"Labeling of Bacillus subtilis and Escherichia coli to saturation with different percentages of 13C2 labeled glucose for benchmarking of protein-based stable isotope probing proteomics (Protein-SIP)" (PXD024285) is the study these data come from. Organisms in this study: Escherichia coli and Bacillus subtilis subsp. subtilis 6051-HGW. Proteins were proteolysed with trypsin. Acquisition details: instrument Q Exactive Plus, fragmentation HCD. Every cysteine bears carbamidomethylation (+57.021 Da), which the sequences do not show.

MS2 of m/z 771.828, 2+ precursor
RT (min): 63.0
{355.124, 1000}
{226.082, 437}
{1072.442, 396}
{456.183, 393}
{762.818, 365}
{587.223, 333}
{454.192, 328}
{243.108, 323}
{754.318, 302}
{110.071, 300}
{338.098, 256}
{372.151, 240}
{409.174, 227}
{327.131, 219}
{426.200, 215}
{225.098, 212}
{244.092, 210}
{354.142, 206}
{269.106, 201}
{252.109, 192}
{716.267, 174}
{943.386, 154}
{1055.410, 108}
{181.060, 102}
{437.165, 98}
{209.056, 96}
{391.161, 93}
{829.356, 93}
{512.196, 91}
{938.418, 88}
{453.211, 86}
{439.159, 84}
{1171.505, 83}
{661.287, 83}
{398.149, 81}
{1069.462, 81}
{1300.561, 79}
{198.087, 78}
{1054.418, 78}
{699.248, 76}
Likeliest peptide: QNEVENLEMHNEG
Probability correct: 99%
Mods: none
Explained intensity: 79%
Cleavages seen: 8 of 12
Source protein: Amidophosphoribosyltransferase (purF, P0AG16)
Organism: Escherichia coli
Neutral mass: 1541.641 Da
Residues whose order the peaks leave open: Q1-N2, H10-G13
What each peak is:
110.07,imm. H
225.10,b2-H2O
226.08,b2-NH3
243.11,b2
244.09,internal-NE
252.11,internal-HN
269.11,internal-MH
354.14,b3-H2O
355.12,b3-NH3
372.15,b3
398.15,internal-EMH
439.16,y4-NH3
453.21,b4-H2O
454.19,b4-NH3
456.18,y4
512.20,internal-EMHN
587.22,y5
699.25,y6-NH3
716.27,y6
762.82,precursor-H2O 2+
829.36,y7
938.42,b8-H2O
943.39,y8
1054.42,y9-H2O
1055.41,y9-NH3
1069.46,b9-H2O
1072.44,y9
1171.51,y10
1300.56,y11